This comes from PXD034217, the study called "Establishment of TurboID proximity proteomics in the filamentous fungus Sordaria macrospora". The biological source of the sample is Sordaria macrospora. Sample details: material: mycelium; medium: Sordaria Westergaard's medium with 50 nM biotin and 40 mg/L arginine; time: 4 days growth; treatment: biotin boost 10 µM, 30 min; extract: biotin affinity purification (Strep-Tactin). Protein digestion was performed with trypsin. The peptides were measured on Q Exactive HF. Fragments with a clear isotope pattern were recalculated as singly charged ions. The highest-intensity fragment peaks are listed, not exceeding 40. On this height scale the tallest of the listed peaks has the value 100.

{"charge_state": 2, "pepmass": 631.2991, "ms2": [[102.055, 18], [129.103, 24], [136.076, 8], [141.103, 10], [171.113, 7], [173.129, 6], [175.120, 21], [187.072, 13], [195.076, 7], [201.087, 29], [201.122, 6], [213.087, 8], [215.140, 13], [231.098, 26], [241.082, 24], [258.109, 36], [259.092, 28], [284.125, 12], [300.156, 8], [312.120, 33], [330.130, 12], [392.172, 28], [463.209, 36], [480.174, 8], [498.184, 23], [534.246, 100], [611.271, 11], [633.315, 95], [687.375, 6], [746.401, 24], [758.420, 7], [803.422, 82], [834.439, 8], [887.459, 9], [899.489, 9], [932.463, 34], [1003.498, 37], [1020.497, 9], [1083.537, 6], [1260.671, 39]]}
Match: EEAEGLVAAGC(cam)R
Assignment confidence: 0.90
Mods: carbamidomethylation on C11; Precursor mass error: +5.4 ppm; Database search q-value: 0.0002; Protein match: Glutamate dehydrogenase (SMACR_07546, A0A8S9A0U9); Protein positions: 320-331; Protein's organism: Sordaria macrospora; Precursor neutral mass: 1260.584 Da; Stretches of unproven order: G10-C11
What each peak is: 534.246 -> y5 | 633.315 -> y6 | 803.422 -> y8 | 1003.498 -> y10 | 258.109 -> int(AEG) | 463.209 -> y4 | 932.463 -> y9 | 312.120 -> b3-H2O | 201.087 -> int(EA) | 392.172 -> y3 | 259.092 -> b2 | 231.098 -> a2 | 746.401 -> y7 | 241.082 -> b2-H2O | 498.184 -> b5-H2O | 175.120 -> y1 | 102.055 -> a1 | 187.072 -> int(EG) | 330.130 -> b3 | 611.271 -> b6-H2O | 300.156 -> int(EGL) | 171.113 -> int(GL)